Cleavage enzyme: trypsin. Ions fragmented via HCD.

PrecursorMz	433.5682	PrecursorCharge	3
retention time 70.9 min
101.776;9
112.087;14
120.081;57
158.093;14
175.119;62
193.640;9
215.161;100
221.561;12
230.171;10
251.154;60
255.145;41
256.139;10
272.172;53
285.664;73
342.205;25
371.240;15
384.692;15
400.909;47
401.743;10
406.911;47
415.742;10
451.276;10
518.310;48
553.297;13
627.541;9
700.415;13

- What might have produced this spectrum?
    (tmt)-RDS(ph)LFVPR [high, 99%]

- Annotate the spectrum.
  285.664  b(3)-H3PO4 2+
175.119  y(1)
251.154  b(2) 2+
120.081  F immonium
272.172  y(2)
518.310  y(4)
400.909  precursor-H3PO4 3+
255.145  y(2)-NH3
342.205  b(4)-H3PO4 2+
371.240  y(3)
158.093  y(1)-NH3
112.087  R-NH3 immonium
700.415  y(6)-H3PO4
230.171  tag ion
415.742  b(5)-H3PO4 2+
193.640  b(1) 2+

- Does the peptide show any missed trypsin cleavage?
  No cut occurred after R1, so the count is 1.